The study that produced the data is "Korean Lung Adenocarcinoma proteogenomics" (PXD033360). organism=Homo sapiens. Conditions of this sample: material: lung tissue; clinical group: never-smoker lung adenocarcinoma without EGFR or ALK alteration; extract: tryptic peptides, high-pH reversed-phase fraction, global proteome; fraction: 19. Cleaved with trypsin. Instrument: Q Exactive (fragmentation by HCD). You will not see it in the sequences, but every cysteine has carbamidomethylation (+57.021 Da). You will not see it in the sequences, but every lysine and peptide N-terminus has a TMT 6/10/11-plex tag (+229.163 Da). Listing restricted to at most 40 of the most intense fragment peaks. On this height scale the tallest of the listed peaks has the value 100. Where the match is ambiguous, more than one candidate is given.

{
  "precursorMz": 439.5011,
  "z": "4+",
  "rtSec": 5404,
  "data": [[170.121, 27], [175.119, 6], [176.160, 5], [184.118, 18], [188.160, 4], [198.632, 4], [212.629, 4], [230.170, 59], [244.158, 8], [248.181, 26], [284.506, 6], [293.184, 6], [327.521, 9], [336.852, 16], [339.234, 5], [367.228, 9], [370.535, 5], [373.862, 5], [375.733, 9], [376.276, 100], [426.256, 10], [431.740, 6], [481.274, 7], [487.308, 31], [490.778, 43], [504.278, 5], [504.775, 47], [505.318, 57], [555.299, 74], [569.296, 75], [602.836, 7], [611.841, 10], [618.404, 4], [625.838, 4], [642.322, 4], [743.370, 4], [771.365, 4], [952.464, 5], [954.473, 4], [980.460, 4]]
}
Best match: HGGLREEELEK
Confidence: 0.99
Chemical formula: C70[13C]8H129N19[15N]2O24
Calculated mass: 1753.9728 Da
Precursor mass error: +1.4 ppm
Share of listed intensity explained: 62%
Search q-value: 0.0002
Source protein: Partitioning defective 3 homolog B (PARD3B, Q8TEW8)
Protein positions: 897-907
Order taken from the database: L4-R5
Annotated peaks:
b1 2+	184.118
b2 2+	212.629
intact tag	230.170
y2-H2O 2+	244.158
b7 3+	336.852
a1	339.234
b1	367.228
b5 2+	375.733
y1	376.276
b6-NH3 2+	431.740
b3	481.274
y2-H2O	487.308
b7 2+	504.775
y2	505.318
b8 2+	569.296
y3	618.404
b9 2+	625.838